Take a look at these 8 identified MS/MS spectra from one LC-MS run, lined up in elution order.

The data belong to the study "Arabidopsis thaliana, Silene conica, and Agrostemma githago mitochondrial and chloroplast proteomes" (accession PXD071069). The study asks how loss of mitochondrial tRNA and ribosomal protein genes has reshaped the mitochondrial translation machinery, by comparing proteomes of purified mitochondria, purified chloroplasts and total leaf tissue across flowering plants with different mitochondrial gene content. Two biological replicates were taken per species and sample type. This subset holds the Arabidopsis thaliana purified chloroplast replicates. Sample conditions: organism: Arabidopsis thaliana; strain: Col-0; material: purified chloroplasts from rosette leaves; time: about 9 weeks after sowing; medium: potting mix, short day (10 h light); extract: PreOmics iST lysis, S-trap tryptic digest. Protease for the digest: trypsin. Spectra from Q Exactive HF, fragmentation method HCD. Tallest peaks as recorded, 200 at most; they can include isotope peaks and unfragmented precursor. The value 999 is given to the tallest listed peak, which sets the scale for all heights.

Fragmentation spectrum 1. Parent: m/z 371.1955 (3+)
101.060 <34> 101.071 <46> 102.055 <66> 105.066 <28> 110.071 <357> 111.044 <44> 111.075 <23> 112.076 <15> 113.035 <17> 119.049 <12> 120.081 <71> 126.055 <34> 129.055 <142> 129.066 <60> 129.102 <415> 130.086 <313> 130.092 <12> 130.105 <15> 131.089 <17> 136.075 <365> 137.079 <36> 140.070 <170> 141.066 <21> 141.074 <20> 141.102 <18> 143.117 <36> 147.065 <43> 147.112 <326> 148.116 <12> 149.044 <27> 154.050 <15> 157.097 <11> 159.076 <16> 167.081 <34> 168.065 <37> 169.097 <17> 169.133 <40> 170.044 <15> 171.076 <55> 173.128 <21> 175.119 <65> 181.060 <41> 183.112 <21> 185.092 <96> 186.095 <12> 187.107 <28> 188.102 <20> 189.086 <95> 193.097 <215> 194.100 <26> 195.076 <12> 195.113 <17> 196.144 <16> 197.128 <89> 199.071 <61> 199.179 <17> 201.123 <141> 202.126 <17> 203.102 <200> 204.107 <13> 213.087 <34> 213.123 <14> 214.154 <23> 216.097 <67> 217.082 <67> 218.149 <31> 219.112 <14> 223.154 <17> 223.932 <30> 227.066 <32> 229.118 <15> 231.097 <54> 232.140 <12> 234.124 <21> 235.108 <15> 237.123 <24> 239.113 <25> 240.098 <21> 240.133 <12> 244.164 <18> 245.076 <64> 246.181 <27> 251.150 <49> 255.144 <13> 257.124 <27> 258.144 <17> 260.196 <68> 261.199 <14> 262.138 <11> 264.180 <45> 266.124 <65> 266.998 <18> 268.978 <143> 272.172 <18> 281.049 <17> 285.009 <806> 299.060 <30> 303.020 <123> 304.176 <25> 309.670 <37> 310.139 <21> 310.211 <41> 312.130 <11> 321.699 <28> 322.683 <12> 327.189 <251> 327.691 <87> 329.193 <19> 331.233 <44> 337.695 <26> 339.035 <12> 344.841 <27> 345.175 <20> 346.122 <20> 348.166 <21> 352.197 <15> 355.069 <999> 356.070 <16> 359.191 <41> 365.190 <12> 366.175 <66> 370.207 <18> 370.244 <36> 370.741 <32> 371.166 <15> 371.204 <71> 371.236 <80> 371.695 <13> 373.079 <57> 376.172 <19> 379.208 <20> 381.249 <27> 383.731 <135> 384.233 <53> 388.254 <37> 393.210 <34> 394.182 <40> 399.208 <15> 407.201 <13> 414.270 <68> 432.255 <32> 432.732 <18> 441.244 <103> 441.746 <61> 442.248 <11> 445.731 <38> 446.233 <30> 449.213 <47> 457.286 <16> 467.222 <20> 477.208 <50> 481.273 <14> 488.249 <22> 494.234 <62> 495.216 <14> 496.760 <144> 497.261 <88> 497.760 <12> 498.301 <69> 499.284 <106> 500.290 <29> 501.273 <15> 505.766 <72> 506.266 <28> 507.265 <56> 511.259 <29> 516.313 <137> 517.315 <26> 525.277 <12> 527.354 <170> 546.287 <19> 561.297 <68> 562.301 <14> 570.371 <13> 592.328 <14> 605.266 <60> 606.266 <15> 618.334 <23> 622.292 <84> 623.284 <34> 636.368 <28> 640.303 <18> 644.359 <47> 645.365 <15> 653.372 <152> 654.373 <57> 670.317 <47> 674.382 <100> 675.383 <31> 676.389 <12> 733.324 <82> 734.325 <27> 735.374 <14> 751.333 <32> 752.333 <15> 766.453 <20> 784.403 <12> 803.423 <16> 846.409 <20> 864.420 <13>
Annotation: Q immonium = 101.071 | E immonium = 102.055 | H immonium = 110.071 | H immonium+i = 111.075 | y1-18 = 129.102 | y1-17 = 130.086 | y1-18+i = 130.105 | y1-17+i = 131.089 | y1 = 147.112 | y1+i = 148.116 | a2 = 203.102 | a2+i = 204.107 | b2-18 = 213.087 | b2 = 231.097 | y2 = 260.196 | y2+i = 261.199 | y5^2 = 327.189 | y5^2+i = 327.691 | b3 = 346.122 | parent-18^3 = 365.190 | internal DLH = 366.175 | internal QQL = 370.207 | y3-18 = 370.244 | internal LHQ = 379.208 | y6^2 = 383.731 | y6^2+i = 384.233 | y3 = 388.254 | internal HQQ = 394.182 | y7-17^2 = 432.732 | y7^2 = 441.244 | y7^2+i = 441.746 | y7^2+2i = 442.248 | internal DLHQ = 494.234 | internal EDLH = 495.216 | y8-18^2 = 496.760 | y8-18^2+i = 497.261 | y8-18^2+2i = 497.760 | y4-18 = 498.301 | y4-17 = 499.284 | y4-17+i = 500.290 | y8^2 = 505.766 | y8^2+i = 506.266 | internal LHQQ = 507.265 | y4 = 516.313 | y4+i = 517.315 | y5 = 653.372 | y5+i = 654.373 | y6 = 766.453
Top candidate: TEDLHQQLK (confidence 0.99)
Formula: C47H78N14O17; Mass error: -2.0 ppm; Bond coverage: 8 of 8

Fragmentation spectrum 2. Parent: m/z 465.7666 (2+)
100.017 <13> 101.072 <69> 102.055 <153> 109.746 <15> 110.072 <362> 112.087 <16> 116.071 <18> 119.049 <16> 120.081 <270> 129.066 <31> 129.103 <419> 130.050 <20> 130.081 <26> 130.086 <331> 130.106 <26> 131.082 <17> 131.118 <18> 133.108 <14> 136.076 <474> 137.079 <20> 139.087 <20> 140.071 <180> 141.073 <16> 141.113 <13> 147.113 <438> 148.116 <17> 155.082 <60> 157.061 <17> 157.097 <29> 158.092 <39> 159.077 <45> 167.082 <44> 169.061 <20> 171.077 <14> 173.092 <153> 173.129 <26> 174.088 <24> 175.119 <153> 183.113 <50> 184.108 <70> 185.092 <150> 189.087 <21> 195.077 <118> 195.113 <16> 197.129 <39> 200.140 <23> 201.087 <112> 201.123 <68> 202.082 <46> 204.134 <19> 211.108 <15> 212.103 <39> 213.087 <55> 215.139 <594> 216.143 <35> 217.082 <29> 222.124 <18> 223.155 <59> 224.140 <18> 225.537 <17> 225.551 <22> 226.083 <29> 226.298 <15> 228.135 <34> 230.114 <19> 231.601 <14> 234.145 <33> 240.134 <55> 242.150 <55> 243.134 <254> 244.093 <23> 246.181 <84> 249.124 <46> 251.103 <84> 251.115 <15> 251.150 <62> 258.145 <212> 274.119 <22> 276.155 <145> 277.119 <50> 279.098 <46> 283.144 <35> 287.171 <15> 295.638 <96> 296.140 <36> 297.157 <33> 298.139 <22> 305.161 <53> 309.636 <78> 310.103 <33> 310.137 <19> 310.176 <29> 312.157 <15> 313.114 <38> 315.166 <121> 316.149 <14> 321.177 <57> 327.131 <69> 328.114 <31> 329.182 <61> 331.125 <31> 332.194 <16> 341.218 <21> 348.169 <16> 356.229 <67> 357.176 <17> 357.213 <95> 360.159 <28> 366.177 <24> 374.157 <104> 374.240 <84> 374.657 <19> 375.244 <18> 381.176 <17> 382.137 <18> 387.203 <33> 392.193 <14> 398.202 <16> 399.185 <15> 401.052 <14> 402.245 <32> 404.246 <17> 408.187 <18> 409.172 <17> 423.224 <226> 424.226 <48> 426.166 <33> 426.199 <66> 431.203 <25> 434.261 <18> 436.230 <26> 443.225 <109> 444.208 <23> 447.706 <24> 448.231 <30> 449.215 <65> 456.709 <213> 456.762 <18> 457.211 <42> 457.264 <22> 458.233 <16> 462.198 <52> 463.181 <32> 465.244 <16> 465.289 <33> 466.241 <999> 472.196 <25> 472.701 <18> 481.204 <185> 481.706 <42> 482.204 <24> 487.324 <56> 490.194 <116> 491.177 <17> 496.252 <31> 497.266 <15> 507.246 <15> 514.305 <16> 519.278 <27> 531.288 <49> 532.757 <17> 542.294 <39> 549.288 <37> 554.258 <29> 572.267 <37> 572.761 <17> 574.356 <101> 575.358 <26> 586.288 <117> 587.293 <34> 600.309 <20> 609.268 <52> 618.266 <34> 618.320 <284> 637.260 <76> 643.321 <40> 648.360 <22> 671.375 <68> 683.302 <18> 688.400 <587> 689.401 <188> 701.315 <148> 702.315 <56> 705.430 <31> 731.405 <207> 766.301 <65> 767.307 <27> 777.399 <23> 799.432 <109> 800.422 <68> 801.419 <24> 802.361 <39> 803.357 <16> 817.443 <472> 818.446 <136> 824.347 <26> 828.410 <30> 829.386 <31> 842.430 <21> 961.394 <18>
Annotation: Q immonium = 101.072 | E immonium = 102.055 | y1-18 = 129.103 | y1-17 = 130.086 | y1 = 147.113 | y1+i = 148.116 | a2 = 215.139 | a2+i = 216.143 | b2 = 243.134 | y2 = 246.181 | internal NSL-18 = 297.157 | internal ENS-18 = 313.114 | internal NSL = 315.166 | a3 = 329.182 | internal ENS = 331.125 | internal LQV = 341.218 | y3-18 = 356.229 | b3 = 357.176 | y3-17 = 357.213 | y3 = 374.240 | y3+i = 375.244 | b4-18 = 426.199 | internal NSLQ = 443.225 | b4 = 444.208 | parent-18^2 = 456.762 | y4 = 487.324 | y5 = 574.356 | y5+i = 575.358 | y6-17 = 671.375 | y6 = 688.400 | y6+i = 689.401 | y7-18 = 799.432 | y7-17 = 800.422 | y7-17+i = 801.419 | y7 = 817.443 | y7+i = 818.446
Top candidate: IENSLQVK (confidence 0.99)
Formula: C40H71N11O14; Mass error: +0.5 ppm; Bond coverage: 7 of 7

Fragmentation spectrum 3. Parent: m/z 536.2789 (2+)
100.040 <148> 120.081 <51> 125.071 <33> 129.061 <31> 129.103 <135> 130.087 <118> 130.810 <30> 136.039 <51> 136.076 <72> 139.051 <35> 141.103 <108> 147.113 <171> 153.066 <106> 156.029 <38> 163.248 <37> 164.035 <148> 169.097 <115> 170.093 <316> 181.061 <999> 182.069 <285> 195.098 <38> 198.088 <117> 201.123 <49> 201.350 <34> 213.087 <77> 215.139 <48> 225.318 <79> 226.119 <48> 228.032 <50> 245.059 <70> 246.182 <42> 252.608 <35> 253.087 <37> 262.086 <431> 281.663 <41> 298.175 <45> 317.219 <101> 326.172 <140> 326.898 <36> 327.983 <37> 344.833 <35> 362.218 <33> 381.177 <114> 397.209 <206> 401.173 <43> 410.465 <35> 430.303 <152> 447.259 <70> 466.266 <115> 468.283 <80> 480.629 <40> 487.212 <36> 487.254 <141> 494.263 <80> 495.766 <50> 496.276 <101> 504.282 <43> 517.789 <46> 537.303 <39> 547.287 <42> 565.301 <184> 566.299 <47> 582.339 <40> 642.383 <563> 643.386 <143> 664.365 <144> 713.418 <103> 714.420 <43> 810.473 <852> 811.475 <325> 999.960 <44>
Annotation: y1-18 = 129.103 | y1-17 = 130.087 | y1 = 147.113 | b2-64 = 198.088 | b2-17 = 245.059 | y2 = 246.182 | b2 = 262.086 | y3 = 317.219 | internal PDI = 326.172 | internal PAPD = 381.177 | internal APDI = 397.209 | y4 = 430.303 | internal PAPDI = 494.263 | internal PDIAV = 496.276 | parent-64^2 = 504.282 | internal PAPDIA = 565.301 | internal PAPDIA+i = 566.299 | y6 = 642.383 | y6+i = 643.386 | y7 = 713.418 | y7+i = 714.420 | y8 = 810.473 | y8+i = 811.475
Top candidate: NM(ox)PAPDIAVK (confidence 0.99)
Formula: C46H78N12O15S; Mass error: +0.2 ppm; Bond coverage: 7 of 9

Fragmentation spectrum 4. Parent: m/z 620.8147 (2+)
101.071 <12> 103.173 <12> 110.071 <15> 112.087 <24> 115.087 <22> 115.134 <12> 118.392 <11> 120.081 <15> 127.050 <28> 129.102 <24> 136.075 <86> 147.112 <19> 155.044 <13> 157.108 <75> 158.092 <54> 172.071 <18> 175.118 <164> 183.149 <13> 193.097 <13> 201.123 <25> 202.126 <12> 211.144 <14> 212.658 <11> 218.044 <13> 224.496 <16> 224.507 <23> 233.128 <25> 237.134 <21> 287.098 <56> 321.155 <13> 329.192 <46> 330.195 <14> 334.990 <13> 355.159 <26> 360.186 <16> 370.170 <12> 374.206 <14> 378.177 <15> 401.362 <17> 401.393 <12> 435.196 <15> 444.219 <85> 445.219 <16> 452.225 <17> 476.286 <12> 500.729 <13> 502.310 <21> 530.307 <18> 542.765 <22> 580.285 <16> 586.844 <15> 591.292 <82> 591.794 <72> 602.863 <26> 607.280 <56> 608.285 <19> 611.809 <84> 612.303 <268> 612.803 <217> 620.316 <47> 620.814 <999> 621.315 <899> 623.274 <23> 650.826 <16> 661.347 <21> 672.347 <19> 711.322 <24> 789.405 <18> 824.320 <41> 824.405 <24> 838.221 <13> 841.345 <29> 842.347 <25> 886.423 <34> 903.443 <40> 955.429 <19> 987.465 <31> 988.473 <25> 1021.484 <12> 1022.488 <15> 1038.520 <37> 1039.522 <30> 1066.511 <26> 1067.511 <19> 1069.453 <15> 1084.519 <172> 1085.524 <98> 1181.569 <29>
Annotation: Q immonium = 101.071 | R-17 immonium = 112.087 | Y immonium = 136.075 | y1-18 = 157.108 | y1-17 = 158.092 | y1 = 175.118 | b2-17 = 237.134 | y2-17 = 321.155 | internal PYL = 374.206 | y3-17 = 378.177 | y4-17 = 435.196 | y4 = 452.225 | a4 = 502.310 | b4 = 530.307 | y9^2 = 542.765 | y5 = 580.285 | parent-18^2 = 611.809 | parent-17^2 = 612.303 | parent-17^2+i = 612.803 | parent^2 = 620.814 | parent^2+i = 621.315 | b5 = 661.347 | y6 = 711.322 | b6 = 789.405 | y7 = 824.405 | b8-17 = 886.423 | b8 = 903.443 | y8 = 987.465 | y8+i = 988.473 | a9 = 1038.520 | a9+i = 1039.522 | b9 = 1066.511 | b9+i = 1067.511 | y9 = 1084.519 | y9+i = 1085.524
Top candidate: RPYLMQGGYR (confidence 0.99)
Formula: C55H85N17O14S; Mass error: -2.7 ppm; Bond coverage: 8 of 9

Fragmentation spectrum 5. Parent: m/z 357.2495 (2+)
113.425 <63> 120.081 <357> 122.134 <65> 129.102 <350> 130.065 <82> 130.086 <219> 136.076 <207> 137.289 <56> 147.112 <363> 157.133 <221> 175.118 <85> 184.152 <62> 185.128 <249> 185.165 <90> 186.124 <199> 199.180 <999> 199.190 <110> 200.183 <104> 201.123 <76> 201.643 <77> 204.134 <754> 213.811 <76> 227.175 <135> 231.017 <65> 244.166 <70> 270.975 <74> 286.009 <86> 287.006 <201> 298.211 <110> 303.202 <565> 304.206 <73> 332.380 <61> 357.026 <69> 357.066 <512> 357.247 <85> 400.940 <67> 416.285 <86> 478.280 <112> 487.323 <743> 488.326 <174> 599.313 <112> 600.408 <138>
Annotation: y1-18 = 129.102 | y1-17 = 130.086 | y1 = 147.112 | internal IA-28 = 157.133 | internal IA = 185.128 | y2-18 = 186.124 | a2 = 199.180 | a2+i = 200.183 | y2 = 204.134 | b2 = 227.175 | y5^2 = 244.166 | b3 = 298.211 | y3 = 303.202 | y3+i = 304.206 | parent^2 = 357.247 | y4 = 416.285 | y5 = 487.323 | y5+i = 488.326 | y6 = 600.408
Top candidate: LIALVGK (confidence 0.99)
Formula: C34H64N8O8; Mass error: -0.4 ppm; Bond coverage: 6 of 6

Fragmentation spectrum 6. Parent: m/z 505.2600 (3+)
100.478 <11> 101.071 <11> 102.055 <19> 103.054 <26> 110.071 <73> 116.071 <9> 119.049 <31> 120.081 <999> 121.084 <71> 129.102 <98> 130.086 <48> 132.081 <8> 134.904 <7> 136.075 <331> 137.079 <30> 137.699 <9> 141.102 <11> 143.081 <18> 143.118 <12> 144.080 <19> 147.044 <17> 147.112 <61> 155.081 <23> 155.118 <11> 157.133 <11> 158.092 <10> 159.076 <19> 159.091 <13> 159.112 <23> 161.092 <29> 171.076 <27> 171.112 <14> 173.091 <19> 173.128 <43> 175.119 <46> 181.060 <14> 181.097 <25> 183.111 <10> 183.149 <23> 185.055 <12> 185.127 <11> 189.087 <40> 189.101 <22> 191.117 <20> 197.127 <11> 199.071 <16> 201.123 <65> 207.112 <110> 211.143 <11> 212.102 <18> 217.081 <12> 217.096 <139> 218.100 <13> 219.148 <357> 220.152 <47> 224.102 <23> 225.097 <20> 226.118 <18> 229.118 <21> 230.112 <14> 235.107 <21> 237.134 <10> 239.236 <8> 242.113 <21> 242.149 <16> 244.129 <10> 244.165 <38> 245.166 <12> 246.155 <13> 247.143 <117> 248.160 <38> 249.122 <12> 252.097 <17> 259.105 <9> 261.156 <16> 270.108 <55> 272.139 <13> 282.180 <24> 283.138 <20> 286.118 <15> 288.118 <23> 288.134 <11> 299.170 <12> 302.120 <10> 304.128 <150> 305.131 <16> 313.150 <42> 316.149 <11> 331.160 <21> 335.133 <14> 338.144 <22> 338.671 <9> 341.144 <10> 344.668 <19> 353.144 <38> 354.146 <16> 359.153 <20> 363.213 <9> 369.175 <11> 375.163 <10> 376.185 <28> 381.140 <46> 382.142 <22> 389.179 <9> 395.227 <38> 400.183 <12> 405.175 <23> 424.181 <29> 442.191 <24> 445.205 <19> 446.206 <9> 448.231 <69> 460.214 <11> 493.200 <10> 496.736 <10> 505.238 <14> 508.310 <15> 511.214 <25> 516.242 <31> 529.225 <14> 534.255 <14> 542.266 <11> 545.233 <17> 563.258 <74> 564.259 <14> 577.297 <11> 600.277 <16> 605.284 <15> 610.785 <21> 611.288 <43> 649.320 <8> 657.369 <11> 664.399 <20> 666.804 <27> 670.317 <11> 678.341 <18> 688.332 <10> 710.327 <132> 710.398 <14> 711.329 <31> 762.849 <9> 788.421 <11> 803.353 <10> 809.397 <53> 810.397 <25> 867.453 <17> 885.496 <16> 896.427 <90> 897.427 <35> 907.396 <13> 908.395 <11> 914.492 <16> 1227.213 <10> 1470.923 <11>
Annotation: E immonium = 102.055 | H immonium = 110.071 | y2-17^2 = 116.071 | F immonium = 120.081 | F immonium+i = 121.084 | y1-18 = 129.102 | y1-17 = 130.086 | Y immonium = 136.075 | Y immonium+i = 137.079 | y1 = 147.112 | a2 = 207.112 | b2-18 = 217.096 | b2-18+i = 218.100 | b2 = 235.107 | internal HV = 237.134 | y2 = 248.160 | internal FT = 249.122 | internal IF = 261.156 | internal AEH = 338.144 | y3 = 395.227 | y4 = 508.310 | b5 = 600.277 | y6 = 664.399 | b8 = 907.396 | b8+i = 908.395 | y8 = 914.492
Top candidate: YAEHVSYGVIFTK (confidence 0.99)
Formula: C72H104N16O20; Mass error: -2.1 ppm; Bond coverage: 8 of 12

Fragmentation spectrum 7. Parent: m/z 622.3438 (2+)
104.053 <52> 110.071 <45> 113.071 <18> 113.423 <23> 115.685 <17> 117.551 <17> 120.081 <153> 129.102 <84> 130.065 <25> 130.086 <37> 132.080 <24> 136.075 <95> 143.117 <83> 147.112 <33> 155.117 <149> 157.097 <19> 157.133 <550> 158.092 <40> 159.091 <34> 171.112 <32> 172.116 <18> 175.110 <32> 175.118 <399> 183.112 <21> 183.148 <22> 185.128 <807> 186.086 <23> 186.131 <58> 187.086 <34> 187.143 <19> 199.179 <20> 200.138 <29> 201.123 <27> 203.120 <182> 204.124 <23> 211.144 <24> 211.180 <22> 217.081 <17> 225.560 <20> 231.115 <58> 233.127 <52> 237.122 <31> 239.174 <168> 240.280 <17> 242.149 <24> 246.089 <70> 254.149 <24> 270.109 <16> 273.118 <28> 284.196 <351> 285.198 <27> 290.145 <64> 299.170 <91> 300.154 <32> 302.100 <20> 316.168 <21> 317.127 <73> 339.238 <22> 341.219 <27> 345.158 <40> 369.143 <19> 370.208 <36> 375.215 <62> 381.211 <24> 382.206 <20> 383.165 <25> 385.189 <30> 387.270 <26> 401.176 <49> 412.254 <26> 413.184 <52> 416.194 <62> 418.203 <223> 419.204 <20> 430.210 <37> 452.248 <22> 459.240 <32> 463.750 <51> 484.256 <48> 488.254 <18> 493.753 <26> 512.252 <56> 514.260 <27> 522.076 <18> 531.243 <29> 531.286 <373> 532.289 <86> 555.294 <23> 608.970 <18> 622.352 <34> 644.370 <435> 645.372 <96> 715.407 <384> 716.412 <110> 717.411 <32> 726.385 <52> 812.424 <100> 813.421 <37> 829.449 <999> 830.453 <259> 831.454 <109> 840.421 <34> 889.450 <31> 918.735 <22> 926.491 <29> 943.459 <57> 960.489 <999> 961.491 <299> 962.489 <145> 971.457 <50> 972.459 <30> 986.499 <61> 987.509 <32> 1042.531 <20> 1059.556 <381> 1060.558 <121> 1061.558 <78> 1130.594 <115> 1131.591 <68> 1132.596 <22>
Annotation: M immonium = 104.053 | internal AV-28 = 143.117 | a2 = 157.133 | y1-17 = 158.092 | internal AV = 171.112 | y1 = 175.118 | b2 = 185.128 | internal NA = 186.086 | b2+i = 186.131 | internal VM-28 = 203.120 | internal VM-28+i = 204.124 | internal VM = 231.115 | internal IQ = 242.149 | internal MN = 246.089 | y2-17 = 273.118 | b3 = 284.196 | b3+i = 285.198 | y2 = 290.145 | internal NAL = 299.170 | internal MNA = 317.127 | internal VMN = 345.158 | y3-17 = 401.176 | internal NALI = 412.254 | internal AVMN = 416.194 | y3 = 418.203 | y3+i = 419.204 | internal MNAL = 430.210 | b5-17 = 512.252 | y4-17 = 514.260 | y4 = 531.286 | y4+i = 532.289 | y5 = 644.370 | y5+i = 645.372 | y6 = 715.407 | y6+i = 716.412 | y6+2i = 717.411 | y7-17 = 812.424 | y7-17+i = 813.421 | y7 = 829.449 | y7+i = 830.453 | y7+2i = 831.454 | y8-17 = 943.459 | y8 = 960.489 | y8+i = 961.491 | y8+2i = 962.489 | y9-17 = 1042.531 | y9 = 1059.556 | y9+i = 1060.558 | y9+2i = 1061.558 | y10 = 1130.594 | y10+i = 1131.591 | y10+2i = 1132.596
Top candidate: LAVMNALIQDR (confidence 0.99)
Formula: C53H94N16O16S; Mass error: -1.9 ppm; Bond coverage: 10 of 10

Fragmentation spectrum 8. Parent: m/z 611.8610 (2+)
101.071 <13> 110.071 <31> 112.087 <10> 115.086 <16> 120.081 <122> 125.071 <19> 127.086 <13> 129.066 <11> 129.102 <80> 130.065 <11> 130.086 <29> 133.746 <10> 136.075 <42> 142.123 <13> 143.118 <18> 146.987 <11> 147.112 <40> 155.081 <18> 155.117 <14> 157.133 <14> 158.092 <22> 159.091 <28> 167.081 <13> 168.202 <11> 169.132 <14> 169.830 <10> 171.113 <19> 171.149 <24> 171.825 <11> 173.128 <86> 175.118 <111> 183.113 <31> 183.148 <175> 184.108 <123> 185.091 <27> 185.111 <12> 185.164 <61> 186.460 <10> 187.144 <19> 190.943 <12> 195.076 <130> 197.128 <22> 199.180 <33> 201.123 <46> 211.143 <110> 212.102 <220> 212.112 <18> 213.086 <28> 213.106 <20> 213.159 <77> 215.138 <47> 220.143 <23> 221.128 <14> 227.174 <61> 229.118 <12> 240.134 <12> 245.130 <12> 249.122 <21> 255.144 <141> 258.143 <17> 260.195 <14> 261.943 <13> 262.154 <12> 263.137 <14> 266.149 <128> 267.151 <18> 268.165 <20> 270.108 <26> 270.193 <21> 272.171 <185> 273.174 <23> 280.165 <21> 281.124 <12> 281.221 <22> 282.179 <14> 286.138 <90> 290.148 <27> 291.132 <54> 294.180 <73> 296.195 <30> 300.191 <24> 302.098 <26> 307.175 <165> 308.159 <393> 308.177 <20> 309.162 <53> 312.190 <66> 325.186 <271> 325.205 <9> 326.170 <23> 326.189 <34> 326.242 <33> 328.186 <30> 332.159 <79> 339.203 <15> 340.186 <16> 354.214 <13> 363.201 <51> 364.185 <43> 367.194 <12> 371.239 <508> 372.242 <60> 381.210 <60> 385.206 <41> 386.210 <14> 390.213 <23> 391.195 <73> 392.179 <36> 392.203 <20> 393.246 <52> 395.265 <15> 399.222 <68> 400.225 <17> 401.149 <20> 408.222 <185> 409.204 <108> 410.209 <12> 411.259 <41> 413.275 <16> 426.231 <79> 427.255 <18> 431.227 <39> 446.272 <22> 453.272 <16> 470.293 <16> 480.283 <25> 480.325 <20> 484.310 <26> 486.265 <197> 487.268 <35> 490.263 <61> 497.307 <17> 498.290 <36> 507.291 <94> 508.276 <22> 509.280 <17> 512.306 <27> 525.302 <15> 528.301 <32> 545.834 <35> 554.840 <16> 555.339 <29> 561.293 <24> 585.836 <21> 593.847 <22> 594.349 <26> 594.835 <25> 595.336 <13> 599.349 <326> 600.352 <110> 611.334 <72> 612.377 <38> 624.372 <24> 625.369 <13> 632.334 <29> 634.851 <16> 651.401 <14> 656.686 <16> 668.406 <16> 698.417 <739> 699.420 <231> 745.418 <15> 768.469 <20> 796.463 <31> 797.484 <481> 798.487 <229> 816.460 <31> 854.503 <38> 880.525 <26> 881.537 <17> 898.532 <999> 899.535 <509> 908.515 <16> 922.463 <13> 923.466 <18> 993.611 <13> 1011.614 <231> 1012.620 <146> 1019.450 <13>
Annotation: R-17 immonium = 112.087 | y1-17 = 158.092 | internal VP-28 = 169.132 | internal TV-28 = 173.128 | y1 = 175.118 | internal TV-18 = 183.113 | internal PL-28 = 183.148 | a2 = 184.108 | a2+i = 185.111 | internal VL-28 = 185.164 | internal LT-28 = 187.144 | b2-17 = 195.076 | internal VP = 197.128 | internal TV = 201.123 | internal PL = 211.143 | b2 = 212.102 | b2+i = 213.106 | internal VL = 213.159 | internal LT = 215.138 | internal LD = 229.118 | y2-17 = 255.144 | y2 = 272.171 | y2+i = 273.174 | internal TVV-18 = 282.179 | internal PLT-18 = 294.180 | internal TVV = 300.191 | b3-18 = 307.175 | b3-17 = 308.159 | b3-18+i = 308.177 | b3-17+i = 309.162 | internal PLT = 312.190 | b3 = 325.186 | b3+i = 326.189 | internal VLD = 328.186 | y3-17 = 354.214 | y3 = 371.239 | y3+i = 372.242 | b4-18 = 408.222 | b4-17 = 409.204 | b4-17+i = 410.209 | internal PLTV = 411.259 | internal LTVV = 413.275 | b4 = 426.231 | internal VVLD = 427.255 | y4 = 486.265 | y4+i = 487.268 | y9-18^2 = 497.307 | b5-18 = 507.291 | b5-17 = 508.276 | b5 = 525.302 | y10-18^2 = 545.834 | y10^2 = 554.840 | y5 = 599.349 | y5+i = 600.352 | b6 = 624.372 | y6 = 698.417 | y6+i = 699.420 | y7 = 797.484 | y7+i = 798.487 | y8-18 = 880.525 | y8 = 898.532 | y8+i = 899.535 | y9-18 = 993.611 | y9 = 1011.614 | y9+i = 1012.620
Top candidate: NPLTVVLDVPR (confidence 0.99)
Formula: C55H95N15O16; Mass error: -0.6 ppm; Bond coverage: 10 of 10